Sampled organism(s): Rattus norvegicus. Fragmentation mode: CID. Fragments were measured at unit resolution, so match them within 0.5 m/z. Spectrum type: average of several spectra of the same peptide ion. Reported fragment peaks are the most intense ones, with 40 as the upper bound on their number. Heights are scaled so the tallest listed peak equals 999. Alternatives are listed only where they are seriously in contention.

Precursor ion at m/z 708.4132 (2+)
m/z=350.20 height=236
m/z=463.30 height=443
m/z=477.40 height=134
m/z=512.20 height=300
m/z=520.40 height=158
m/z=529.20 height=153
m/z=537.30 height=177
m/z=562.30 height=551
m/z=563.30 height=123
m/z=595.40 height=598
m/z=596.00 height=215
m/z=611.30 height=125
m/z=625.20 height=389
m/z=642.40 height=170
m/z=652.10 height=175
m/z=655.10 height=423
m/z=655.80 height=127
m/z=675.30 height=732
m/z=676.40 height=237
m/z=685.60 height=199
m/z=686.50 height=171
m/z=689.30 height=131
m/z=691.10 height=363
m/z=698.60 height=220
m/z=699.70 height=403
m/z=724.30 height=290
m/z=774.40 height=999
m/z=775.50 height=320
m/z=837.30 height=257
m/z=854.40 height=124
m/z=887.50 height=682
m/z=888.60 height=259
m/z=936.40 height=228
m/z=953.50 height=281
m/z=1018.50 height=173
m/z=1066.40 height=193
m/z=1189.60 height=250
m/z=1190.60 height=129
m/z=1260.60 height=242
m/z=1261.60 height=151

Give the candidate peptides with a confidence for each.
* LLGNMIVIVLGHH | firm, 99%

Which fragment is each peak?
774.40: y7, 675.30: y6, 887.50: y8, 595.40: y11^2, 562.30: y5, 463.30: y4, 699.70: precursor-H2O^2, 775.50: y7 isotope, 512.20: b5-NH3, 724.30: b7-NH3, 953.50: b9, 888.60: y8 isotope, 1189.60: y11, 1260.60: b12, 676.40: y6 isotope, 350.20: y3, 652.10: y12^2, 1018.50: y9, 642.40: b6, 529.20: b5, 1261.60: b12 isotope, 1190.60: y11 isotope, 854.40: b8, 563.30: y5 isotope

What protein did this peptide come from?
Hemoglobin subunit beta-2 (P11517), residues 106 to 118; the same sequence is also encoded elsewhere (other genes: 1).

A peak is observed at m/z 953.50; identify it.
You are looking at b9 at m/z 953.50, which corresponds to the first 9 residues (LLGNMIVIV), charge 1+.

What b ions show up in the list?
b5, b6, b8, b9 and b12.